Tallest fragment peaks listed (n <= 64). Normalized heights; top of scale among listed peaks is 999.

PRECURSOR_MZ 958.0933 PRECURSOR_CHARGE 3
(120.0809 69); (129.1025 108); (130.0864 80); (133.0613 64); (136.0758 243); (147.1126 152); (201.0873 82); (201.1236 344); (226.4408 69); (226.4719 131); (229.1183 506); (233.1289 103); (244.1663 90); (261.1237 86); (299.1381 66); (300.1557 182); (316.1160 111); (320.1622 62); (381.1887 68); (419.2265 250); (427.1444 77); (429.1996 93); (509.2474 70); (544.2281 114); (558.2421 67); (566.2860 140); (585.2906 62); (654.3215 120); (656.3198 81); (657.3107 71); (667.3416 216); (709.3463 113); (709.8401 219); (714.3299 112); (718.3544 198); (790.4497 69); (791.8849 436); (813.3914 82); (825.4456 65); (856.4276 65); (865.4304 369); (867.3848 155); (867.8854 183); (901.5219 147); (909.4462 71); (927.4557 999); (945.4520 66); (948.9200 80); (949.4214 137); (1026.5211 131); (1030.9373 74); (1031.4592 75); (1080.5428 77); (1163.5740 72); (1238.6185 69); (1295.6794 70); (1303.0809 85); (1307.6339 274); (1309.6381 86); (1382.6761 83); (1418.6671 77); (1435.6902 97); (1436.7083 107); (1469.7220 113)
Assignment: VEAEDLGVYYC[Trioxidation]FQGSHVPYTFGGGTK
Posterior probability: 90%
Mods: trioxidation on C11 | Monoisotopic mass: 2871.2698 Da | Bonds covered: 19 of 25 | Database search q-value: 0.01 | Order not shown by the fragments: V1-E2, G14-S15, P18-Y19, G22-T25
Assigned peaks: [(120.0809, "F immonium"), (129.1025, "y1-18"), (130.0864, "y1-17"), (136.0758, "Y immonium"), (147.1126, "y1"), (201.0873, "int(EA)"), (201.1236, "a2"), (229.1183, "b2"), (233.1289, "int(PY-28)"), (261.1237, "int(PY)"), (300.1557, "b3"), (316.1160, "int(AED)"), (320.1622, "int(GVY)"), (381.1887, "int(GSHV)"), (419.2265, "y5"), (429.1996, "b4"), (544.2281, "b5"), (566.2860, "y6"), (654.3215, "y13^2"), (657.3107, "b6"), (667.3416, "y7"), (709.3463, "y14-18^2"), (709.8401, "y14-17^2"), (714.3299, "b7"), (718.3544, "y14^2"), (791.8849, "y15^2"), (813.3914, "b8"), (867.3848, "y16^2"), (867.8854, "y16^2 isotope"), (909.4462, "y9-18"), (927.4557, "y9"), (948.9200, "y17^2"), (949.4214, "y17^2 isotope"), (1026.5211, "y10"), (1163.5740, "y11"), (1307.6339, "y13"), (1418.6671, "y14-17"), (1435.6902, "y14")]

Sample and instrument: Experimental condition: organism: Mycobacterium smegmatis; material: cell lysate immunoprecipitate; treatment: anti-FLAG pull-down; time: 12 h growth. The sample was digested using trypsin. Acquisition details: instrument orbitrap, fragmentation HCD.